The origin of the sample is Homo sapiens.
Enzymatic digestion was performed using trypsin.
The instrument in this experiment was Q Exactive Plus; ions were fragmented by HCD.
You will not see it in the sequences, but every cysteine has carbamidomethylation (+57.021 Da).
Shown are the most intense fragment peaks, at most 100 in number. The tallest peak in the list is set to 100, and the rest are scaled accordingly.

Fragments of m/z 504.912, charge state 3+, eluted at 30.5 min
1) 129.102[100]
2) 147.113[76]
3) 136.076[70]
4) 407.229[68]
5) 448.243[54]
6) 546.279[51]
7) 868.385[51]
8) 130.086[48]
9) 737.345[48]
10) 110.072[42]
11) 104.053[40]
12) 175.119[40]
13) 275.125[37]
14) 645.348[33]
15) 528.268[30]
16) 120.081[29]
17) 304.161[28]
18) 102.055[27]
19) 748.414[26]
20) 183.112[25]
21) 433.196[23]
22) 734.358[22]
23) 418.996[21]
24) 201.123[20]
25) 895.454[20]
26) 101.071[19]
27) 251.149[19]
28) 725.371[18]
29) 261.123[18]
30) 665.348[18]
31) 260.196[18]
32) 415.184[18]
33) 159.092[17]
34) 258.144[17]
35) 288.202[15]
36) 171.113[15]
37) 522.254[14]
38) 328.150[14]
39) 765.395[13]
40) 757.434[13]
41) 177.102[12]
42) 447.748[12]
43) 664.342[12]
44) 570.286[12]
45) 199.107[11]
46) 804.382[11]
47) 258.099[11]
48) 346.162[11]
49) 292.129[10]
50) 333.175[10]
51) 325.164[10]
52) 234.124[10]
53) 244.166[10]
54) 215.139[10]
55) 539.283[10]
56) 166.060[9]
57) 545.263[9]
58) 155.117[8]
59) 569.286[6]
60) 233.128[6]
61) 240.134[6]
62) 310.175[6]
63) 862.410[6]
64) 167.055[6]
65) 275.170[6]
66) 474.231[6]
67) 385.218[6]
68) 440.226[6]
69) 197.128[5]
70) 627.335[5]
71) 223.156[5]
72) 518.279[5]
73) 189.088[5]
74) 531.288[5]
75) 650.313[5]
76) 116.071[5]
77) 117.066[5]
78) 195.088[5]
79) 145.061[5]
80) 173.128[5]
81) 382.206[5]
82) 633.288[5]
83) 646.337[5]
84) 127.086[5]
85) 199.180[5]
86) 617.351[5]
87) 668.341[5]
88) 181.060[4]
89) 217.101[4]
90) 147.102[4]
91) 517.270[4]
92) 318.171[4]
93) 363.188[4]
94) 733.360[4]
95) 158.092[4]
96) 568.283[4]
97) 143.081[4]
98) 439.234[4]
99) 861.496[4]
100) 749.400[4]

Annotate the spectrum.
- y1, 147.11
- y2, 310.18
- y3, 407.23
- y4, 522.25
- y5, 650.31
- y6, 737.35
- y7, 868.39
- b2, 275.13
- b3, 346.16
- b4, 433.20
- b4++, 217.10
- b5, 546.28
- b6, 645.35
- y1-H2O, 129.10
- y1-NH3, 130.09
- y5-NH3, 633.29
- b3-H2O, 328.15
- b4-H2O, 415.18
- b5-H2O, 528.27
- b6-H2O, 627.34
- a3, 318.17
- a6, 617.35
- int. SL-CO, 173.13
- int. SL-H2O, 183.11
- int. SL, 201.12
- int. PY-CO, 233.13
- int. PY, 261.12
- imm(Q), 101.07
- imm(M), 104.05
- imm(H), 110.07
- imm(Y), 136.08

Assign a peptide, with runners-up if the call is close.
HHASLVMSQDPYK (almost certain)